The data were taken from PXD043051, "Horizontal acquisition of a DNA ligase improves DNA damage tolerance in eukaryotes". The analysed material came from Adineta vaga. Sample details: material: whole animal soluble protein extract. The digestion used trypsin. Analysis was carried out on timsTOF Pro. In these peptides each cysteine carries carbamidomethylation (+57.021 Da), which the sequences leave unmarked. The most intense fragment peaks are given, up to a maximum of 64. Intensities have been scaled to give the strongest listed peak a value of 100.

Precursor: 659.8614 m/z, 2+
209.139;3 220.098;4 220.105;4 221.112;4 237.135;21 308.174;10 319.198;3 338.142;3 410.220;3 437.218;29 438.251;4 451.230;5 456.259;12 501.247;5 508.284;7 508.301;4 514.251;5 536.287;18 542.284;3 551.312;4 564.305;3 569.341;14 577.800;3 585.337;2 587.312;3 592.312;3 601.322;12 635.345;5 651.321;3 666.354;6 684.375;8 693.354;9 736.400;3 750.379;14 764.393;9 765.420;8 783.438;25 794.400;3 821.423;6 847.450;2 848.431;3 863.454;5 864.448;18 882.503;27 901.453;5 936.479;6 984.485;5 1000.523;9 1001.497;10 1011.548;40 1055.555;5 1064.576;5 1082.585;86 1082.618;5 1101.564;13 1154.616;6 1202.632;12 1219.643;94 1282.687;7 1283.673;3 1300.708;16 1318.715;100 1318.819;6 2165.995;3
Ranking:
  VHAEVVDLHTAK, probability 50%
  VHAEVVDIHTAK, probability 50%
Precursor neutral mass: 1317.708 Da
Labelled peaks under the best match: y3 at 319.198, y4 at 456.259, y5 at 569.341, y6 at 684.375, y7 at 783.438, y8 at 882.503, y9 at 1011.548, y10 at 1082.585, y11 at 1219.643, b2 at 237.135, b3 at 308.174, b4 at 437.218, b5 at 536.287, b6 at 635.345, b7 at 750.379, b8 at 863.454, b9 at 1000.523, b10 at 1101.564, y4-H2O at 438.251, y6-H2O at 666.354, y7-H2O at 765.420, y10-H2O at 1064.576, y11-NH3 at 1202.632, y11-H2O^2 at 601.322, b10-H2O^2 at 542.284, b11-H2O^2 at 577.800, a2 at 209.139, p at 1318.715